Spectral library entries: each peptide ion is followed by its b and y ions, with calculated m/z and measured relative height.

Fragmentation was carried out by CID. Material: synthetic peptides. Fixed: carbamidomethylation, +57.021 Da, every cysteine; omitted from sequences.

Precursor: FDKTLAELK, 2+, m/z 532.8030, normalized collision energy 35
246.626 <10> <b4++>
260.197 <759> <y2>
263.103 <110> <b2>
389.239 <80> <y3>
391.198 <110> <b3>
401.755 <729> <y7++>
403.208 <10> <b7++>
459.269 <310> <y8++>
460.277 <280> <y4>
492.245 <140> <b4>
573.361 <360> <y5>
605.329 <100> <b5>
674.408 <999> <y6>
676.366 <80> <b6>
802.503 <370> <y7>
805.409 <689> <b7>
917.530 <110> <y8>
918.493 <260> <b8>

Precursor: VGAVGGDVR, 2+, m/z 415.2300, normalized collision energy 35
157.097 <80> <b2>
175.119 <20> <y1>
228.134 <250> <b3>
274.187 <210> <y2>
301.666 <70> <y6++>
327.203 <300> <b4>
337.185 <80> <y7++>
365.696 <20> <y8++>
384.224 <70> <b5>
389.214 <20> <y3>
446.236 <140> <y4>
503.257 <999> <y5>
556.273 <130> <b7>
602.326 <300> <y6>
673.363 <110> <y7>
730.384 <100> <y8>

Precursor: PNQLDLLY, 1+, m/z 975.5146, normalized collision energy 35
340.162 <120> <b3>
408.249 <20> <y3>
453.246 <140> <b4>
523.276 <10> <y4>
568.273 <519> <b5>
636.360 <40> <y5>
681.357 <320> <b6>
764.419 <40> <y6>
794.441 <999> <b7>

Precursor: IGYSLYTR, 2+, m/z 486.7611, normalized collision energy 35
171.113 <170> <b2>
175.119 <40> <y1>
276.167 <160> <y2>
334.176 <210> <b3>
401.708 <500> <y6++>
421.208 <190> <b4>
439.230 <869> <y3>
534.292 <250> <b5>
552.314 <500> <y4>
639.346 <999> <y5>
697.356 <60> <b6>
798.403 <20> <b7>
802.409 <759> <y6>
859.431 <649> <y7>

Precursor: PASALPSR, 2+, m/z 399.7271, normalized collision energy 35
169.097 <270> <b2>
175.119 <20> <y1>
256.129 <100> <b3>
327.166 <100> <b4>
351.201 <20> <y7++>
359.204 <450> <y3>
440.250 <190> <b5>
472.288 <220> <y4>
543.325 <160> <y5>
630.357 <999> <y6>
701.394 <170> <y7>